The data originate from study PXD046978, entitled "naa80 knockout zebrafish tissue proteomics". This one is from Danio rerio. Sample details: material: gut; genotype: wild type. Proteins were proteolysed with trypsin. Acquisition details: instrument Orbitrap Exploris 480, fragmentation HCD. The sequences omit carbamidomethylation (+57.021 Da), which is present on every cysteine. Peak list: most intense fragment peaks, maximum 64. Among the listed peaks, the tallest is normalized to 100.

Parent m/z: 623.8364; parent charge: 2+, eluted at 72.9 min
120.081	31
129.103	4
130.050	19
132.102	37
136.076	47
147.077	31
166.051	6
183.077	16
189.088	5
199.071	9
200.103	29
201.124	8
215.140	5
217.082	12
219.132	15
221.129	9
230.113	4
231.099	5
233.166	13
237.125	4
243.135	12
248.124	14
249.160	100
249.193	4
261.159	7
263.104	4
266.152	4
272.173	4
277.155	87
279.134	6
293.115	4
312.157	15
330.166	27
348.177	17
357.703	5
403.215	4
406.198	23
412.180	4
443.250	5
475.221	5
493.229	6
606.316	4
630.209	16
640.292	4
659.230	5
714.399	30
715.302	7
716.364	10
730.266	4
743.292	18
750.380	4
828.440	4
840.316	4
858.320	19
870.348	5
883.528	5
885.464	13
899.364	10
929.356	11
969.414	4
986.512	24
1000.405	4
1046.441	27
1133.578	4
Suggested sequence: IFTGNPTIMPR
Confidence: 0.99
Not ruled out: none close
PTMs: none | Monoisotopic mass: 1245.6540 Da | Cleavages seen: 7 of 10 | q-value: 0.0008
Peak identities: 272.173: y2, 403.215: y3, 714.399: y6, 357.703: y6++, 828.440: y7, 885.464: y8, 986.512: y9, 1133.578: y10, 261.159: b2, 233.166: a2, 120.081: imm(F)